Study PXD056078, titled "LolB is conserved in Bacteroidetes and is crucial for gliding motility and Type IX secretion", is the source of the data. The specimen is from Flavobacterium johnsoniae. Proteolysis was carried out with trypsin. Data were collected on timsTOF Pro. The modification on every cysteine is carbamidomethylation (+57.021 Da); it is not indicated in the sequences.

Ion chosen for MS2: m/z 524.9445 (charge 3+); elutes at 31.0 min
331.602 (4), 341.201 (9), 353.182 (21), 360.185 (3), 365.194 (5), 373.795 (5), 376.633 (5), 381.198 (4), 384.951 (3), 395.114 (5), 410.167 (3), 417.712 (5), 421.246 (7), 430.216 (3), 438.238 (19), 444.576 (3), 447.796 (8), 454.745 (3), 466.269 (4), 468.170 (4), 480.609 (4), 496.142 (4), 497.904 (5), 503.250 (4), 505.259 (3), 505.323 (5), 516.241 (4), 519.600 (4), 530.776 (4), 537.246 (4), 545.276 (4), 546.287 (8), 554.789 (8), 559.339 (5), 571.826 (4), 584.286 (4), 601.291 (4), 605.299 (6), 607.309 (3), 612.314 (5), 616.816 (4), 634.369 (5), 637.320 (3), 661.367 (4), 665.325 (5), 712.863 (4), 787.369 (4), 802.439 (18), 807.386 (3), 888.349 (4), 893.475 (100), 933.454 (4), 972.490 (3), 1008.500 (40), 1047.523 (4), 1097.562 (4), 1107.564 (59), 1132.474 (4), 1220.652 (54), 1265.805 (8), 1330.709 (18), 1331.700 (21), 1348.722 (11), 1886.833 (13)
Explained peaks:
y5(2+): 341.201
b3: 353.182
y7-H2O(2+): 438.238
b4: 466.269
y9-H2O(2+): 545.276
y7: 893.475
y8: 1008.500
y9: 1107.564
y10: 1220.652
y11-H2O: 1330.709
y11-NH3: 1331.700
y11: 1348.722
Match: [-17.0265]-QLQIVDPDRHVNR (confidence 99%)
PTMs: cyclisation to pyroglutamate on the N-terminus
Elemental formula: C67H109N23O21
Calculated mass: 1571.8168 Da
Bonds covered: 6 of 12
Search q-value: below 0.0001
Species: Flavobacterium johnsoniae
Measured neutral mass: 1571.812 Da
Stretches of unproven order: Q1-L2, P7-D8, R9-R13